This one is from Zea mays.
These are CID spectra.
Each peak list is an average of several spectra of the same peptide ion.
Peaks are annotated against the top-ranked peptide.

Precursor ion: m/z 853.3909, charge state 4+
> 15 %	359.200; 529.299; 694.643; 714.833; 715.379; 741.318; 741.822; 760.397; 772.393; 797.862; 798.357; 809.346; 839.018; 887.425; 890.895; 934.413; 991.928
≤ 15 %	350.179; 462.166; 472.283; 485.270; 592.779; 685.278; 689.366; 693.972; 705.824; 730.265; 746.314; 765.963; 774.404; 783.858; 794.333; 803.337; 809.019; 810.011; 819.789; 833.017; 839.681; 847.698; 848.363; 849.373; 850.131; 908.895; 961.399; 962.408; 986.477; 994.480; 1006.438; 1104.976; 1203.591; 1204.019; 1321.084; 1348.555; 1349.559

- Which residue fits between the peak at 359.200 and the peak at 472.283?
  They sit 113.083 apart, and that matches leucine or isoleucine (L/I) (residue mass 113.084).

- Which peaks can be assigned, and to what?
  y3 +SPR 359.200, y4 +L 472.283, y5 +G 529.299, y6 +W 715.379, y7 +G 772.393, y8 +D 887.425, y9 +V 986.477, y13^2 714.833, y16^2 +WSD 908.895, b4 485.270, b13^2 741.318, b14^2 +L 797.862, b15^2 +W 890.895, b16^2 +S 934.413, b17^2 +D 991.928, b18^3 +P 693.972, b19^2 +E 1104.976, b21^3 +DT 809.019, b24^2 +VDG 1348.555, b25^3 +W 961.399, y11-H2O^2 592.779, y13-H2O^2 705.824, b21-H2O^2 1204.019, b13^2 M+1 741.822, b14^2 M+1 798.357, b21^3 M+1 809.346

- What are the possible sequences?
  KQEVPHDGAMC(+57.02)DLLWSDPEDTVDGWGLSPR (99%)

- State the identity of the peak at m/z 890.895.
  m/z: 890.895 | Ion: b15^2 | Description: the first 15 residues (KQEVPHDGAMCDLLW), charge 2+

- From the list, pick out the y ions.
  y3, y4, y5, y6, y7, y8, y9, y13 and y16.

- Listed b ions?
  b4, b13, b14, b15, b16, b17, b18, b19, b21, b24 and b25.